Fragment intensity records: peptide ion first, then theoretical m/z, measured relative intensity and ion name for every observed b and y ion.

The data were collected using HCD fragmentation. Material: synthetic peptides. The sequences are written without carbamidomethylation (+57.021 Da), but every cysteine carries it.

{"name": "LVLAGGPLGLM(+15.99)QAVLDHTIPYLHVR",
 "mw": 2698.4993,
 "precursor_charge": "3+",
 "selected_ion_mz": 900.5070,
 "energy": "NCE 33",
 "mass": [175.119, 213.160, 274.187, 326.244, 392.727, 397.281, 411.246, 511.324, 524.330, 568.322, 608.377, 682.378, 687.394, 731.912, 767.430, 784.446, 831.460, 897.531, 904.977, 958.537, 961.519, 990.030, 998.578, 1046.572, 1095.099, 1123.609, 1135.637, 1152.120, 1187.639, 1213.667, 1244.181, 1250.664, 1363.748, 1462.817, 1533.854, 1661.912, 1808.948],
 "ab": [14, 84, 6, 28, 2, 5, 12, 2, 4, 3, 2, 2, 2, 3, 8, 100, 6, 20, 8, 18, 7, 29, 23, 6, 12, 9, 44, 19, 17, 2, 6, 22, 27, 15, 11, 5, 2],
 "assignment": ["y1", "b2", "y2", "b3", "y6²⁺", "b4", "y3", "b6", "y4", "y9²⁺", "b7", "y11²⁺", "y5", "y12²⁺", "y13²⁺", "y6", "y14²⁺", "y7", "y15²⁺", "b19²⁺", "y16²⁺", "y17²⁺", "y8", "y18²⁺", "y19²⁺", "y20²⁺", "y9", "y21²⁺", "y22²⁺", "b23²⁺", "y23²⁺", "y10", "y11", "y12", "y13", "y14", "y15"]}

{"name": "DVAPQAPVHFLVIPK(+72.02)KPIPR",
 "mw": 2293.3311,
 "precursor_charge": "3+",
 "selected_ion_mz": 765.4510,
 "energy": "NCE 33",
 "mass": [175.119, 215.103, 272.172, 286.140, 454.290, 482.309, 510.832, 582.288, 610.404, 690.442, 758.972, 778.409, 810.520, 857.032, 892.551, 907.572, 956.580, 1005.107, 1020.656, 1040.625, 1119.725, 1232.809, 1274.689, 1379.877, 1387.773, 1516.936, 1713.057],
 "ab": [12, 62, 3, 13, 29, 21, 3, 2, 8, 5, 9, 3, 6, 22, 18, 100, 4, 40, 24, 8, 18, 18, 4, 15, 3, 5, 2],
 "assignment": ["y1", "b2", "y2", "b3", "y7²⁺", "y4", "y8²⁺", "b6", "y5", "y11²⁺", "y12²⁺", "b8", "y6", "y14²⁺", "y15²⁺", "y7", "y16²⁺", "y17²⁺", "y8", "y18²⁺", "y9", "y10", "b12", "y11", "b13", "y12", "y14"]}

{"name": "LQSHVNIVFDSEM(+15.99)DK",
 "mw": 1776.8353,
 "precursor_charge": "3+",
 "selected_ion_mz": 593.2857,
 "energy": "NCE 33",
 "mass": [147.113, 242.150, 262.140, 340.180, 409.175, 550.252, 565.309, 625.250, 679.352, 740.277, 792.436, 887.345, 891.505],
 "ab": [88, 37, 12, 35, 17, 44, 28, 36, 86, 45, 100, 87, 13],
 "assignment": ["y1", "b2", "y2", "b6²⁺", "y3", "y9²⁺", "b5", "y5", "b6", "y6", "b7", "y7", "b8"]}

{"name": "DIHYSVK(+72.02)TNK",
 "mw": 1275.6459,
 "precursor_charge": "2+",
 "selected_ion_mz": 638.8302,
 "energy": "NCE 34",
 "mass": [147.113, 229.118, 261.156, 362.203, 366.177, 524.775, 529.241, 562.320, 581.317, 616.273, 661.388, 715.341, 748.420, 911.483, 915.457, 1048.542],
 "ab": [36, 28, 35, 35, 100, 87, 19, 26, 9, 13, 18, 6, 68, 92, 10, 15],
 "assignment": ["y1", "b2", "y2", "y3", "b3", "y8²⁺", "b4", "y4", "y9²⁺", "b5", "y5", "b6", "y6", "y7", "b7", "y8"]}

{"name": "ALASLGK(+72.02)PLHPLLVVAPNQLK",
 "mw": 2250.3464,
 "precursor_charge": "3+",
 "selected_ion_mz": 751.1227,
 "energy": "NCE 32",
 "mass": [147.113, 185.128, 256.166, 260.197, 343.198, 388.255, 456.282, 502.298, 513.303, 596.377, 599.351, 664.906, 670.388, 713.419, 721.448, 769.457, 769.974, 810.472, 827.009, 868.525, 870.033, 898.543, 923.556, 955.085, 981.609, 998.601, 1034.120, 1060.615, 1094.693, 1191.746, 1328.805, 1383.836, 1441.889, 1482.904, 1538.942, 1796.079],
 "ab": [12, 100, 20, 7, 21, 2, 2, 4, 2, 3, 31, 13, 27, 5, 2, 16, 27, 1, 1, 11, 13, 35, 1, 27, 9, 23, 17, 1, 2, 46, 8, 1, 1, 1, 11, 2],
 "assignment": ["y1", "b2", "b3", "y2", "b4", "y3", "b5", "y4", "b6", "y11²⁺", "y5", "y12²⁺", "y6", "b7", "y13²⁺", "y7", "y14²⁺", "b8", "b16²⁺", "y8", "y15²⁺", "y16²⁺", "b9", "y17²⁺", "y9", "y18²⁺", "y19²⁺", "b10", "y10", "y11", "y12", "b13", "y13", "b14", "y14", "y16"]}

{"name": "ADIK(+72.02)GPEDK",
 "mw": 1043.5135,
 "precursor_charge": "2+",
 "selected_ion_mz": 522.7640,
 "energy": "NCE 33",
 "mass": [147.113, 187.071, 262.140, 279.150, 300.155, 373.190, 391.182, 429.732, 487.245, 488.235, 500.271, 545.257, 557.293, 745.373, 858.457, 973.484],
 "ab": [6, 12, 17, 1, 5, 5, 2, 14, 1, 18, 3, 100, 1, 72, 21, 8],
 "assignment": ["y1", "b2", "y2", "b5²⁺", "b3", "y6²⁺", "y3", "y7²⁺", "y8²⁺", "y4", "b4", "y5", "b5", "y6", "y7", "y8"]}

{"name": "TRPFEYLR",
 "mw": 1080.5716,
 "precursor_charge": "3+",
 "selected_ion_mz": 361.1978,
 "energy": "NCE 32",
 "mass": [144.605, 175.119, 226.137, 251.642, 258.156, 288.203, 316.164, 355.209, 397.695, 412.719, 451.266, 454.237, 490.769, 502.277, 580.309, 631.320, 727.377, 794.383],
 "ab": [1, 53, 7, 1, 25, 49, 7, 3, 1, 3, 100, 1, 4, 49, 26, 22, 9, 1],
 "assignment": ["y2²⁺", "y1", "y3²⁺", "b4²⁺", "b2", "y2", "b5²⁺", "b3", "b6²⁺", "y6²⁺", "y3", "b7²⁺", "y7²⁺", "b4", "y4", "b5", "y5", "b6"]}

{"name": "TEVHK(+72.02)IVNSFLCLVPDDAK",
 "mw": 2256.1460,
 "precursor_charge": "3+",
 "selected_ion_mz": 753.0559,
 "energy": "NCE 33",
 "mass": [147.113, 218.150, 231.098, 333.177, 334.174, 390.716, 440.250, 448.204, 467.225, 497.272, 540.788, 545.257, 644.325, 667.341, 757.409, 780.425, 879.493, 993.536, 1080.568, 1227.637, 1340.721],
 "ab": [8, 11, 3, 13, 3, 2, 3, 4, 4, 5, 10, 100, 28, 20, 15, 25, 19, 9, 15, 5, 4],
 "assignment": ["y1", "y2", "b2", "y3", "b5²⁺", "b6²⁺", "b7²⁺", "y4", "b4", "b8²⁺", "b9²⁺", "y5", "y6", "b5", "y7", "b6", "b7", "b8", "b9", "b10", "b11"]}

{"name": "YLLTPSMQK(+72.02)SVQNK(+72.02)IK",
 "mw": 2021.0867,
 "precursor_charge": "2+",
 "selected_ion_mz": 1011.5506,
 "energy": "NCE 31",
 "mass": [147.113, 260.197, 277.155, 390.239, 460.313, 491.286, 574.356, 608.848, 674.369, 702.414, 717.885, 766.411, 801.483, 816.935, 873.477, 881.956, 888.515, 1088.631, 1134.586, 1216.690, 1347.730, 1434.762, 1531.815, 1632.863, 1745.947, 1875.988],
 "ab": [25, 10, 100, 29, 9, 20, 9, 7, 10, 18, 2, 51, 8, 25, 4, 4, 20, 22, 2, 11, 5, 3, 69, 6, 4, 2],
 "assignment": ["y1", "y2", "b2", "b3", "y3", "b4", "y4", "y9²⁺", "y10²⁺", "y5", "y11²⁺", "y12²⁺", "y6", "y13²⁺", "y14²⁺", "b14²⁺", "y7", "y8", "b9", "y9", "y10", "y11", "y12", "y13", "y14", "b15"]}

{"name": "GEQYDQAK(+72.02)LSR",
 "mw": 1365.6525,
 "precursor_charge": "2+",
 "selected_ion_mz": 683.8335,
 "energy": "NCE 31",
 "mass": [175.119, 187.071, 262.151, 315.130, 323.698, 375.235, 387.727, 445.241, 478.193, 553.262, 575.351, 590.801, 593.220, 596.778, 646.388, 721.279, 774.447, 792.316, 889.474, 992.432, 1052.537, 1105.516, 1180.596],
 "ab": [50, 81, 66, 72, 3, 62, 5, 3, 11, 8, 39, 2, 6, 1, 70, 1, 75, 3, 92, 3, 100, 3, 21],
 "assignment": ["y1", "b2", "y2", "b3", "y5²⁺", "y3", "y6²⁺", "y7²⁺", "b4", "b9²⁺", "y4", "y9²⁺", "b5", "b10²⁺", "y5", "b6", "y6", "b7", "y7", "b8", "y8", "b9", "y9"]}

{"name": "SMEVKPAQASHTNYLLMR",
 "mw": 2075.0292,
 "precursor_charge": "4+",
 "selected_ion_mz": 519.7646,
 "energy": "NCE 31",
 "mass": [175.119, 210.125, 219.080, 266.667, 306.159, 348.122, 419.243, 436.221, 447.191, 524.274, 532.328, 543.956, 567.790, 603.308, 619.993, 634.309, 663.673, 667.338, 672.339, 691.330, 695.391, 702.856, 743.376, 751.383, 772.862, 809.434, 815.430, 910.482, 942.471, 1047.540, 1134.572, 1205.609, 1333.668],
 "ab": [78, 2, 38, 1, 21, 16, 41, 17, 3, 24, 13, 22, 6, 9, 5, 14, 6, 16, 2, 4, 16, 3, 3, 100, 6, 16, 27, 27, 4, 3, 4, 8, 1],
 "assignment": ["y1", "y3²⁺", "b2", "y4²⁺", "y2", "b3", "y3", "b8²⁺", "b4", "y8²⁺", "y4", "y14³⁺", "y9²⁺", "y10²⁺", "y16³⁺", "b12²⁺", "y17³⁺", "y11²⁺", "b6", "b13²⁺", "y5", "y12²⁺", "b7", "y13²⁺", "b14²⁺", "y6", "y14²⁺", "y7", "b9", "y8", "y9", "y10", "y11"]}

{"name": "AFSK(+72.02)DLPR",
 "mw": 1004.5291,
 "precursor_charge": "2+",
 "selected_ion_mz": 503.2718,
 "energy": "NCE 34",
 "mass": [175.119, 219.113, 272.172, 306.145, 350.703, 385.256, 394.219, 416.216, 467.753, 500.283, 621.288, 700.399, 787.431, 934.499],
 "ab": [11, 13, 20, 2, 4, 27, 5, 1, 3, 40, 1, 21, 100, 4],
 "assignment": ["y1", "b2", "y2", "b3", "y5²⁺", "y3", "y6²⁺", "b7²⁺", "y7²⁺", "y4", "b5", "y5", "y6", "y7"]}

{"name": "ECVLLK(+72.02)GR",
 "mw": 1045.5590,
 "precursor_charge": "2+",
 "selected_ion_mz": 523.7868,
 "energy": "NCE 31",
 "mass": [175.119, 232.140, 273.174, 329.716, 379.250, 389.149, 408.220, 432.257, 502.233, 545.341, 615.317, 658.425, 757.493, 815.433, 917.524],
 "ab": [19, 41, 4, 5, 2, 1, 2, 54, 1, 96, 4, 100, 77, 2, 1],
 "assignment": ["y1", "y2", "y4²⁺", "y5²⁺", "y6²⁺", "b3", "b6²⁺", "y3", "b4", "y4", "b5", "y5", "y6", "b6", "y7"]}